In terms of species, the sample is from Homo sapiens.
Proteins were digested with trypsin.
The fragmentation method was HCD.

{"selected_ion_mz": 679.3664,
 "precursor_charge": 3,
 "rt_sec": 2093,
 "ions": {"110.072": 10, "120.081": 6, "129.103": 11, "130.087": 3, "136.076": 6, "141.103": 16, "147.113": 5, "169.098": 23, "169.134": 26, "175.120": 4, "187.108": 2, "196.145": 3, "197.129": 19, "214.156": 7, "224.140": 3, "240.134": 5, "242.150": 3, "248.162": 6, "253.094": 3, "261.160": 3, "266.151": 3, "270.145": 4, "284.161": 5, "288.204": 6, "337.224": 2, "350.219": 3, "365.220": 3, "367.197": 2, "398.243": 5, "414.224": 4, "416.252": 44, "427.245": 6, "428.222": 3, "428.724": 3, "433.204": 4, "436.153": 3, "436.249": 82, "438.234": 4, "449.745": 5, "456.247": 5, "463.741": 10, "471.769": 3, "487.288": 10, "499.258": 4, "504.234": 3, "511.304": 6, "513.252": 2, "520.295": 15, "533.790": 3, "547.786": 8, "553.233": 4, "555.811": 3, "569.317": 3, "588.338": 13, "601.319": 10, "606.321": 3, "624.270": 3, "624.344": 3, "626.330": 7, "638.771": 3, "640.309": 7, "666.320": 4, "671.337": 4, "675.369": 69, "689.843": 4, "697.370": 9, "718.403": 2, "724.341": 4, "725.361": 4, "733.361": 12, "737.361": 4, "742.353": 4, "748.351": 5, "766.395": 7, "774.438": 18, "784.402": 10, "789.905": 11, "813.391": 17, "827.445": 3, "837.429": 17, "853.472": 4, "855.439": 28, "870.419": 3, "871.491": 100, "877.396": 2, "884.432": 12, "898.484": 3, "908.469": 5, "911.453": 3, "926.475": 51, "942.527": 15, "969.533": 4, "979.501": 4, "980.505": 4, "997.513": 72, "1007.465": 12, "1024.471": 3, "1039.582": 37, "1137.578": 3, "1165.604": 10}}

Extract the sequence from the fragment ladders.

With a charge of 3+, the precursor at m/z 679.3664 amounts to 2035.077 Da as a neutral molecule.

We read the y series from the C-terminus, starting from water plus a proton (19.018):
y1 147.113: +128.095 = K
y2 248.162: +101.049 = T
y4 416.252: +168.090 = a gap that fits A + P (order open)
y5 487.288: +71.036 = A
y6 588.338: +101.050 = T
y7 675.369: +87.031 = S
y8 774.438: +99.069 = V
y9 871.491: +97.053 = P
y10 942.527: +71.036 = A
y11 1039.582: +97.055 = P
Delta mass, final y ion to intact peptide (MH+): 996.50 = a stretch of undetermined residues

b ions: N-terminus first, starting mass one proton (1.007):
b2 261.160: +260.153 = a gap that fits F + L/I (order open)
b4 511.304: +250.144 = a gap that fits H + L/I (order open)
b5 626.330: +115.026 = D
b6 697.370: +71.040 = A
b7 784.402: +87.032 = S
b8 855.439: +71.037 = A
b9 926.475: +71.036 = A
b10 997.513: +71.038 = A
b12 1165.604: +168.091 = a gap that fits A + P (order open)

What the steps support is [260.153][250.144]DASAAAPAPVSTA[168.090]TK; they leave the rest open.

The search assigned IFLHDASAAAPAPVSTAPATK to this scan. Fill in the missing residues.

IF weighs 260.152, for the gap of 260.153.
LH weighs 250.143, for the gap of 250.144.
PA weighs 168.090, for the gap of 168.090.
Whole peptide: calculated 2035.074 Da, measured 2035.077.

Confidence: confident
Identified fragments:
y1 147.11
y2 248.16
y4 416.25
y5 487.29
y6 588.34
y7 675.37
y8 774.44
y9 871.49
y9^2 436.25
y10 942.53
y10^2 471.77
y11 1039.58
y11^2 520.30
y12^2 555.81
b2 261.16
b4 511.30
b5 626.33
b6 697.37
b7 784.40
b8 855.44
b8^2 428.22
b9 926.48
b9^2 463.74
b10 997.51
b10^2 499.26
b11^2 547.79
b12 1165.60
y1-H2O 129.10
y1-NH3 130.09
y4-H2O 398.24
y9-H2O^2 427.25
b7-H2O 766.40
b8-H2O 837.43
b9-H2O 908.47
b10-H2O 979.50
a8 827.45
a9 898.48
AP-CO internal 141.10
AP internal 169.10
PV-CO internal 169.13
VS internal 187.11
PV internal 197.13
AAP internal 240.13
HD internal 253.09
PAP internal 266.15
TAP internal 270.15
PVS internal 284.16
PAPV internal 365.22
PVSTA internal 456.25
imm. H 110.07
imm. F 120.08
b10-H2O+i 980.51